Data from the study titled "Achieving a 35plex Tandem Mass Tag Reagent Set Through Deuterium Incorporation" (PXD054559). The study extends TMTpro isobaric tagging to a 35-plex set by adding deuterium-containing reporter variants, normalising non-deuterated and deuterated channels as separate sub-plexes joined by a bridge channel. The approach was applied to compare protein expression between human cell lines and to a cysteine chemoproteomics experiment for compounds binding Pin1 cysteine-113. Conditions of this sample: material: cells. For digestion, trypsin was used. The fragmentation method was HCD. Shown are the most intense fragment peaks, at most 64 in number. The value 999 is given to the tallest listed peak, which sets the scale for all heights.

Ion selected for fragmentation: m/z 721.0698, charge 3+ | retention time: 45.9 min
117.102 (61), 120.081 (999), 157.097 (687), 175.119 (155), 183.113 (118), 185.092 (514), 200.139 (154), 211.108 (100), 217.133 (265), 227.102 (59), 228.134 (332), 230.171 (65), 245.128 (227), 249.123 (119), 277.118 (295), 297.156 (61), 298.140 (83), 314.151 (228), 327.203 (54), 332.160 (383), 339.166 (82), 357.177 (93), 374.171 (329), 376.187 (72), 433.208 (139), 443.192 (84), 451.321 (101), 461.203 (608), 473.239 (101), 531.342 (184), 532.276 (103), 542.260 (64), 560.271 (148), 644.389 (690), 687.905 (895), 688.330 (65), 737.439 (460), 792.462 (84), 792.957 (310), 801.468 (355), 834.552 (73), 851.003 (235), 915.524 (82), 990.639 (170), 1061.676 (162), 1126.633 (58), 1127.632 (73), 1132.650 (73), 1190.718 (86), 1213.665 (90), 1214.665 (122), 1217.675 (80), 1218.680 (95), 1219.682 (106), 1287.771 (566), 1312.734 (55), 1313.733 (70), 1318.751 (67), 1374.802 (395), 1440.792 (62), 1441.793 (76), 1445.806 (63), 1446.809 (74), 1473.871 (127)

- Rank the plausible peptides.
  SPFEVQVSPEAGVQK[TMTpro]VR, probability 99%

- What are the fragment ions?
  175.119 → y1
834.552 → y4
990.639 → y6
1061.676 → y7
531.342 → y7 2+
1190.718 → y8
1287.771 → y9
644.389 → y9 2+
1374.802 → y10
687.905 → y10 2+
1473.871 → y11
737.439 → y11 2+
801.468 → y12 2+
851.003 → y13 2+
915.524 → y14 2+
185.092 → b2
332.160 → b3
461.203 → b4
560.271 → b5
688.330 → b6
792.462 → y12-H2O 2+
792.957 → y12-NH3 2+
314.151 → b3-H2O
443.192 → b4-H2O
542.260 → b5-H2O
157.097 → a2
433.208 → a4
532.276 → a5
200.139 → internal-VQ-CO
217.133 → internal-PF-CO
227.102 → internal-PE
228.134 → internal-VQ
245.128 → internal-PF
249.123 → internal-FE-CO
277.118 → internal-FE
298.140 → internal-PEA
327.203 → internal-VQV
339.166 → internal-EVQ-H2O
357.177 → internal-EVQ
374.171 → internal-PFE
376.187 → internal-FEV
473.239 → internal-PFEV
120.081 → Imm-F

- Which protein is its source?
  Filamin-C (FLNC, Q14315), residues 559 to 575.

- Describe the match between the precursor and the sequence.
  Compared with the calculated m/z (721.0694), the error amounts to +0.6 ppm.

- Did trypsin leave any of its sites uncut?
  Yes, 1: after K15.